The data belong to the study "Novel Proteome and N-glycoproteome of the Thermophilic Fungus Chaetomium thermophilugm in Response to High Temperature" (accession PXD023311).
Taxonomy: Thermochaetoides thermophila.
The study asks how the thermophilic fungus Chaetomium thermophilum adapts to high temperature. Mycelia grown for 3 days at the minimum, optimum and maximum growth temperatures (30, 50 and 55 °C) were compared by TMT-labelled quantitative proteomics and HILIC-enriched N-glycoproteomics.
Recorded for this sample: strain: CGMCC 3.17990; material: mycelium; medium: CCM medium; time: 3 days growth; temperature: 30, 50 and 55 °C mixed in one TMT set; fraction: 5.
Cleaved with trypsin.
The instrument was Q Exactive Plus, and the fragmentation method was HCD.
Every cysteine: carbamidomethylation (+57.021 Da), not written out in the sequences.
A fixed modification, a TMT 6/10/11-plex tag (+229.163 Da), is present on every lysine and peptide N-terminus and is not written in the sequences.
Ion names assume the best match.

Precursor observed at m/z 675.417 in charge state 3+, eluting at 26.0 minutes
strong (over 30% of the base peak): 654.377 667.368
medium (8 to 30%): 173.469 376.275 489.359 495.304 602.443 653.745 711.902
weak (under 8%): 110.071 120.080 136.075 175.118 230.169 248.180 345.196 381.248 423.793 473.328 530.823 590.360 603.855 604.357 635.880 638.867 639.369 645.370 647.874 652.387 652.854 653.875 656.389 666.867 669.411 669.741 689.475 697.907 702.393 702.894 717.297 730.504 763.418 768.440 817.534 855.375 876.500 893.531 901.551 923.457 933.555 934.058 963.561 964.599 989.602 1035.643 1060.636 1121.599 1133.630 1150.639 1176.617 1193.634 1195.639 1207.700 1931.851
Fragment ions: F immonium 120.08; intact tag 230.17; y1 376.28; b3 2+ 381.25; y2 489.36; b5 2+ 495.30; b6 2+ 530.82; y3 602.44; b7 2+ 604.36; b8-H2O 2+ 638.87; b8-H2O 2+ isotope 639.37; b8 2+ 647.87; precursor-H2O 3+ 669.41; precursor-NH3 3+ 669.74; b9-H2O 2+ 702.89; b9 2+ 711.90; y4 730.50; b10 2+ 768.44; y5 817.53; y6 964.60; b5 989.60; y7 1035.64; b6 1060.64; y8-NH3 1133.63; b7 1207.70
Assignment: KSSIDAFSQIIK - secure, 99%
Modifications: only the fixed ones
Elemental formula: C84[13C]12H161N18[15N]3O25
Monoisotopic mass: 2023.2286 Da
Share of listed intensity explained: 38%
Cleavages seen: 8 of 11
Species: Chaetomium thermophilum
Cleavage: one end was not made by the enzyme